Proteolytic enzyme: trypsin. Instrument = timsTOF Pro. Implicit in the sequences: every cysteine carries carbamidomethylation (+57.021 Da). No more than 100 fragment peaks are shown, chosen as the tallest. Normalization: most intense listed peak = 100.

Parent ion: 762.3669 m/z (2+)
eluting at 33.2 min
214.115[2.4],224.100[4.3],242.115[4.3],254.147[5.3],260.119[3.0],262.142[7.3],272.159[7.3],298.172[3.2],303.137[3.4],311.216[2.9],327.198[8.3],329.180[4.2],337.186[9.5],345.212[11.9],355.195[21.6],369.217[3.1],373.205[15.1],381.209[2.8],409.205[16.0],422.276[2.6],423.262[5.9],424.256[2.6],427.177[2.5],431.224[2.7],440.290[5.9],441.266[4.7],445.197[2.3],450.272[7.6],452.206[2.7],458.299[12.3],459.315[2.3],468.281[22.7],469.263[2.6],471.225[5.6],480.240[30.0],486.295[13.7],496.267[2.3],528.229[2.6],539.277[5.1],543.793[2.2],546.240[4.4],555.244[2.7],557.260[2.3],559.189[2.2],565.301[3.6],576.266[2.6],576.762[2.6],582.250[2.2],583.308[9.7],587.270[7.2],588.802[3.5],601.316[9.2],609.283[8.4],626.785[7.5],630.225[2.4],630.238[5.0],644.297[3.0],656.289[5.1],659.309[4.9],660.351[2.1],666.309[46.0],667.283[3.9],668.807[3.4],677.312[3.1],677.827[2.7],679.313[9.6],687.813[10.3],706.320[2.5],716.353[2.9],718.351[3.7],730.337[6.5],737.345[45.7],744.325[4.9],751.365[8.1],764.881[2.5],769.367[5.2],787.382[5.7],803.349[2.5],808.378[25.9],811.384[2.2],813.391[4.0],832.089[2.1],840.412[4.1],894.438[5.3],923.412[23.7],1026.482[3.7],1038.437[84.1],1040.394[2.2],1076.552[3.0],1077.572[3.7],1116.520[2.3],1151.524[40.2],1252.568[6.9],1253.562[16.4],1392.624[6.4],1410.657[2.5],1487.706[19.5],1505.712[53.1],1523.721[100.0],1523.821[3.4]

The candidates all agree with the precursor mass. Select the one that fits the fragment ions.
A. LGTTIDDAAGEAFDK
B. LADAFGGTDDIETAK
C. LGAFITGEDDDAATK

Choose A, LGTTIDDAAGEAFDK.

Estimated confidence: 99%
Peak assignments: 254.147 (b3-H2O), 262.142 (y2), 272.159 (b3), 345.212 (a4), 355.195 (b4-H2O), 373.205 (b4), 409.205 (y3), 458.299 (a5), 468.281 (b5-H2O), 480.240 (y4), 486.295 (b5), 576.266 (y11++), 583.308 (b6-H2O), 601.316 (b6), 609.283 (y5), 626.785 (y12++), 666.309 (y6), 668.807 (y13-NH3++), 677.312 (y13++), 716.353 (b7), 737.345 (y7), 769.367 (b8-H2O), 787.382 (b8), 808.378 (y8), 840.412 (b9-H2O), 923.412 (y9), 1026.482 (b11-H2O), 1038.437 (y10), 1151.524 (y11), 1252.568 (y12), 1392.624 (y14-H2O), 1410.657 (y14), 1523.721 (p)